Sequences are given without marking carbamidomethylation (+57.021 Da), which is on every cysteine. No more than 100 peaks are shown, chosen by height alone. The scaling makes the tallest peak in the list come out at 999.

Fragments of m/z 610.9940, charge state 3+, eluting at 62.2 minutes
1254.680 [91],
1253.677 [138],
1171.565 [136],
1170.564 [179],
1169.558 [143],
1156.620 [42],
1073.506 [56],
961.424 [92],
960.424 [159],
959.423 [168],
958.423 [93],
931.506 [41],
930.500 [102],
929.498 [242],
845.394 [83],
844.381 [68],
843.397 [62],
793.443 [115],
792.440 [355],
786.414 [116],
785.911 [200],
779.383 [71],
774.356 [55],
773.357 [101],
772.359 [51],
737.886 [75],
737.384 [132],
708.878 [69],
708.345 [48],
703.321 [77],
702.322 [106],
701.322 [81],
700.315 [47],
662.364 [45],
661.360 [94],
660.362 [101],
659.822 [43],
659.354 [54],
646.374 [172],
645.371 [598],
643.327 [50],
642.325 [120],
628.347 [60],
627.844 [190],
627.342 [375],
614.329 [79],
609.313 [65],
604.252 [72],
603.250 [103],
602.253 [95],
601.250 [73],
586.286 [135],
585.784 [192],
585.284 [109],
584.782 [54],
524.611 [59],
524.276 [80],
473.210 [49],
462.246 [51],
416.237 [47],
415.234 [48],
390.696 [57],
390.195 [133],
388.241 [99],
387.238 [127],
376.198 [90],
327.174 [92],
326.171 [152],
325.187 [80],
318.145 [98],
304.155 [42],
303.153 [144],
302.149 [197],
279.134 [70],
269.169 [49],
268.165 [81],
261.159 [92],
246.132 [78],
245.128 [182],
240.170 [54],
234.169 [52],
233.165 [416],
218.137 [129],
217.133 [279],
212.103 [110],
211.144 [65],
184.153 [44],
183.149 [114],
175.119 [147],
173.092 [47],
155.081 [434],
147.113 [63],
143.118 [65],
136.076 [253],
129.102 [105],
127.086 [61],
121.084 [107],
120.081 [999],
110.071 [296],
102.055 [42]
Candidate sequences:
1) LFPGYPNLHFPLRPY - secure, 99%
Modifications: none
Calculated mass: 1829.9617 Da
Explained intensity: 61%
Bond coverage: 10 of 14
Protein match: Opiorphin prepropeptide (OPRPN, Q99935)
Organism: Homo sapiens
Measured neutral mass: 1829.960 Da
Fragment assignments: 110.071 imm H; 120.081 imm F; 121.084 imm F isotope; 127.086 int(PG-CO); 136.076 imm Y; 155.081 int(PG); 183.149 int(PL-CO); 211.144 int(PL); 212.103 int(PN); 217.133 int(FP-CO); 233.165 a2; 234.169 a2 isotope; 245.128 int(FP); 261.159 b2; 279.134 y2; 302.149 int(FPG); 318.145 int(PGY); 325.187 int(PNL); 387.238 a4; 415.234 b4; 462.246 int(PNLH); 524.276 y13 3+; 524.611 y13 3+ isotope; 609.313 int(PNLHF); 627.342 y10 2+; 627.844 y10 2+ isotope; 628.347 y10 2+ 2nd isotope; 642.325 b11 2+; 645.371 y5; 646.374 y5 isotope; 708.878 y11 2+; 737.384 y12 2+; 737.886 y12 2+ isotope; 772.359 b7-NH3; 785.911 y13 2+; 786.414 y13 2+ isotope; 792.440 y6; 793.443 y6 isotope; 929.498 y7; 930.500 y7 isotope; 931.506 y7 2nd isotope; 1156.620 y9; 1253.677 y10; 1254.680 y10 isotope

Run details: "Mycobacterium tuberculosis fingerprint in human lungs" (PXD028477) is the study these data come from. Species listed for the study: Homo sapiens and Mycobacterium tuberculosis H37Rv. Recorded for this sample: material: exhaled breath condensate; extract: total protein, trypsin digest. Digested with trypsin. MS instrument: Q Exactive HF-X.